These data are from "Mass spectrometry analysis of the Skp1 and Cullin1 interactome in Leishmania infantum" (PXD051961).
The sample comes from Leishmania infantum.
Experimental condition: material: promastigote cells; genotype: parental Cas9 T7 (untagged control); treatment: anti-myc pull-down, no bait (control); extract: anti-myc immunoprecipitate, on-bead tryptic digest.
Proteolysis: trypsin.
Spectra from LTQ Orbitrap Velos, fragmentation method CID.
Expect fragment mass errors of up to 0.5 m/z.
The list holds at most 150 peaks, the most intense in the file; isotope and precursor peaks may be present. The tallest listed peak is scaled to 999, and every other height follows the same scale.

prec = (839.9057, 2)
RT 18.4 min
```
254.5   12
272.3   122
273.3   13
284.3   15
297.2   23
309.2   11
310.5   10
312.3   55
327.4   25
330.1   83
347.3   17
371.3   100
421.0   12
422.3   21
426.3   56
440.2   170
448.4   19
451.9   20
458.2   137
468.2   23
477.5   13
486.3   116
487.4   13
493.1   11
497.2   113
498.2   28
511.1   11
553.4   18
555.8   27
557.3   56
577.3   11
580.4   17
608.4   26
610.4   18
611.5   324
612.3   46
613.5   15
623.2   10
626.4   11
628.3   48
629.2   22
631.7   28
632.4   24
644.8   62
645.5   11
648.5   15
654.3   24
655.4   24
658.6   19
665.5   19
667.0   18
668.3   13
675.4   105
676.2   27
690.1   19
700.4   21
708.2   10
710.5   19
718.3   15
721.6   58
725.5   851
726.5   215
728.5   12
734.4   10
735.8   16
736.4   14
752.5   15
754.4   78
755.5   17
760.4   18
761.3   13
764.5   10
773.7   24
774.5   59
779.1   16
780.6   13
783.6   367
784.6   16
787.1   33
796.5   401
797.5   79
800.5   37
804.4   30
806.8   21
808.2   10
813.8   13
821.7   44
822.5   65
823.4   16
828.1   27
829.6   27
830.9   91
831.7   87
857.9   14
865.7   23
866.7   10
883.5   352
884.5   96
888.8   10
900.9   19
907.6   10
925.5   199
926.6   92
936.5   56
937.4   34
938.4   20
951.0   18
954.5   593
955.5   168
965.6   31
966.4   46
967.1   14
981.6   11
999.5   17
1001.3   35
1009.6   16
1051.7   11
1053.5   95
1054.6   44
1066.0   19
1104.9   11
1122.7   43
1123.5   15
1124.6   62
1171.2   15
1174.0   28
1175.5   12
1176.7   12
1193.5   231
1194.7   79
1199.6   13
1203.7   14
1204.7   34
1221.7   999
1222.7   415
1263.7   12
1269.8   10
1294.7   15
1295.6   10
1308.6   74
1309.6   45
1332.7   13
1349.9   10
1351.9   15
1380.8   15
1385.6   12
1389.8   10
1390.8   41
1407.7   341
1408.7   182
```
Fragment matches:
272.3 y2
371.3 y3
486.3 y4
557.3 y5
628.3 y6
725.5 y7
796.5 y8
925.5 y9
1053.5 y10
1124.6 y11
1221.7 y12
611.5 y12^2
675.4 y13^2
783.6 y15^2
330.1 b3
458.2 b4
754.4 b7
883.5 b8
954.5 b9
1122.7 b11
1193.5 b12
1308.6 b13
1407.7 b14
1204.7 y12-17
312.3 b3-18
440.2 b4-18
608.4 b6-18
936.5 b9-18
830.9 p-18^2
487.4 y4+i
629.2 y6+i
726.5 y7+i
755.5 b7+i
797.5 y8+i
884.5 b8+i
926.6 y9+i
955.5 b9+i
1054.6 y10+i
1194.7 b12+i
1222.7 y12+i
1309.6 b13+i
1408.7 b14+i
Proposed peptide: [+42.0106]-ADTQPAQEAPAADVPR, probability 0.99
Modified residues: acetylation on the N-terminus; Chemical formula: C70H111N21O27; Monoisotopic mass: 1677.7958 Da; Mass error: +0.6 ppm; Intensity explained: 77%; Backbone bonds with an ion: 13 of 15; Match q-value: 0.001; Protein match: Small ribosomal subunit protein uS5 (LINF_190005400, A0A6L0XIU7); Protein positions: 2-17; Taxon: Leishmania infantum; Precursor neutral mass: 1677.797 Da; Residues the ladder does not order: D2-T3, P15-R16